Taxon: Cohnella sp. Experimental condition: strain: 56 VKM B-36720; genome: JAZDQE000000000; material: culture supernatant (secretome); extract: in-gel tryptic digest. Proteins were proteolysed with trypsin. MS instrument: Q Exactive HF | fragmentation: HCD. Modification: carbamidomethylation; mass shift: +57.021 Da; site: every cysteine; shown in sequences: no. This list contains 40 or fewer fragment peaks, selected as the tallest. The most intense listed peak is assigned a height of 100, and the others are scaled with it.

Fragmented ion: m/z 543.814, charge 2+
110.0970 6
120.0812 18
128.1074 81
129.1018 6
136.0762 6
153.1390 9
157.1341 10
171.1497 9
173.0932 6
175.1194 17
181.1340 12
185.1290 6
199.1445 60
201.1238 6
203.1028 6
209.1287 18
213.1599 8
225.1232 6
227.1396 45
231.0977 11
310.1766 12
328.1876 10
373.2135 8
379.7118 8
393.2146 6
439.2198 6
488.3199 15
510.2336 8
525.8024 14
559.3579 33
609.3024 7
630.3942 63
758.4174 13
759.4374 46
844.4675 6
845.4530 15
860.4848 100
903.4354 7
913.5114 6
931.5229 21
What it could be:
* (+42.01)-LATEAASLIR (0.80)
Observed mass: 1085.613 Da
Peak labels:
175.1194,y1
488.3199,y4
559.3579,y5
630.3942,y6
759.4374,y7
860.4848,y8
931.5229,y9
227.1396,b2
328.1876,b3
913.5114,y9-H2O
209.1287,b2-H2O
310.1766,b3-H2O
439.2198,b4-H2O
128.1074,a1
199.1445,a2
173.0932,internal AT
201.1238,internal SL
203.1028,internal TE-CO
231.0977,internal TE